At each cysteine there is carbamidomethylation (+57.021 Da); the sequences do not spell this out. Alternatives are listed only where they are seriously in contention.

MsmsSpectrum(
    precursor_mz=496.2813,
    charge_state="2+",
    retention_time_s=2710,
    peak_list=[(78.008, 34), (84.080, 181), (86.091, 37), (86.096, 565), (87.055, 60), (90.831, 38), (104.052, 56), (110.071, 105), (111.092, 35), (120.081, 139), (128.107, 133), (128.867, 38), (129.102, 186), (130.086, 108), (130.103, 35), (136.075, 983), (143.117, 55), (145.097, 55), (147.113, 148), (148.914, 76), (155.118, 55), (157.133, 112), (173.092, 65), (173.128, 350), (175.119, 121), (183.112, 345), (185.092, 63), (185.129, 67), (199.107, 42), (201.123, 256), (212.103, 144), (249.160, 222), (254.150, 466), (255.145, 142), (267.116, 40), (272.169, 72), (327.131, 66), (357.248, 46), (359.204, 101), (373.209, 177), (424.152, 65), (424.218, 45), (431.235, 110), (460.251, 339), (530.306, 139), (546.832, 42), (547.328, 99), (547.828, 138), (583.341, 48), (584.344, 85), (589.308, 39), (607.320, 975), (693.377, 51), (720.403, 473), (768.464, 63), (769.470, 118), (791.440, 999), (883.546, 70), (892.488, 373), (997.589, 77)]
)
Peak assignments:
* 175.12 = y1
* 272.17 = y2
* 359.20 = y3
* 460.25 = y4
* 607.32 = y5
* 791.44 = y7
* 892.49 = y8
* 201.12 = b2
* 255.15 = y2-NH3
* 589.31 = y5-H2O
* 183.11 = b2-H2O
* 254.15 = b3-H2O
* 173.13 = a2
* 145.10 = internal-TA-CO
* 157.13 = internal-AL-CO
* 173.09 = internal-TA
* 185.09 = internal-SP
* 185.13 = internal-AL
* 86.10 = imm L/I
* 120.08 = imm F
Proposed peptide: VTALFTSPR, 99%
Modifications: none; Theoretical neutral mass: 990.5498 Da; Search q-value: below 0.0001; Protein match: Transmembrane protein (TGME49_263660, A0A125YUJ8); Protein positions: 273-281; Organism: Toxoplasma gondii; Measured neutral mass: 990.548 Da

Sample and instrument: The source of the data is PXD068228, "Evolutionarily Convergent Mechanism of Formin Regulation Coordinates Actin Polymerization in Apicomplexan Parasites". Material from Toxoplasma gondii ME49 was analysed. Sample details: strain: ME49; extract: in-gel tryptic digest. The proteins were cleaved with trypsin. Mass spectrometer used: Orbitrap Eclipse.